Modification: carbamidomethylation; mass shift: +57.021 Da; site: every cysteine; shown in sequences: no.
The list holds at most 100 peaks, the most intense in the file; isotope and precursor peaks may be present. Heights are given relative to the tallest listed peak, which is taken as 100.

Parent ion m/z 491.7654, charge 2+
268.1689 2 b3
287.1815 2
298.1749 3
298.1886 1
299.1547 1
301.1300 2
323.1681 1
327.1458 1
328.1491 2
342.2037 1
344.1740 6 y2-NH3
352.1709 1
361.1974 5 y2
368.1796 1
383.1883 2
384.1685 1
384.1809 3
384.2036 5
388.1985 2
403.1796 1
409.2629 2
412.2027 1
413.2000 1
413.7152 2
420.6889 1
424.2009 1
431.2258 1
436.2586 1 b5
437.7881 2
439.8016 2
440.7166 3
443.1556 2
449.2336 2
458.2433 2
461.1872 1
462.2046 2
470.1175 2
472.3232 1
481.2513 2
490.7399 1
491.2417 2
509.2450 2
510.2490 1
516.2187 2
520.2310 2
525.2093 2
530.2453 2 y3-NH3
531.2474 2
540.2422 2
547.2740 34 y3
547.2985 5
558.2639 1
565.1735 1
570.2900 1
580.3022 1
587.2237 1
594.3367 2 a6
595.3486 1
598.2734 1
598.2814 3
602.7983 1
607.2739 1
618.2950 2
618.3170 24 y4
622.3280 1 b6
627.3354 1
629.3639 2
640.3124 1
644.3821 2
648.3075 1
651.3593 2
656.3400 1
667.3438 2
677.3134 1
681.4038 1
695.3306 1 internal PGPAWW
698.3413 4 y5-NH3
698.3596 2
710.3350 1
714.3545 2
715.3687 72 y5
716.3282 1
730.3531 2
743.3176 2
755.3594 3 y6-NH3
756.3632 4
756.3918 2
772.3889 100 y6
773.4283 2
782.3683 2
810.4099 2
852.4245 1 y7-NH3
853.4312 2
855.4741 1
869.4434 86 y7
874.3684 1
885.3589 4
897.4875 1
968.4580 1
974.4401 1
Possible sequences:
- LPGPAWWR: very strong, 99%
Mods: none
Molecular formula: C49H67N13O9
Calculated mass: 981.5185 Da
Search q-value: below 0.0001

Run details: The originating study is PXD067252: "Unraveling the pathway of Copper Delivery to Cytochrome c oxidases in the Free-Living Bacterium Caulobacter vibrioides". Organism of origin: Caulobacter vibrioides NA1000. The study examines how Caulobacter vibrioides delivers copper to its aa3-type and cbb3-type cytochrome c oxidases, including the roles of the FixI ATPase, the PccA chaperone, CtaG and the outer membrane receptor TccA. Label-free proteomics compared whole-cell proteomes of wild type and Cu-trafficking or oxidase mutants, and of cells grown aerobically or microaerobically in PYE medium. The sample: strain: NA1000; material: whole cells. The digest was prepared with trypsin. MS/MS acquired on timsTOF Pro.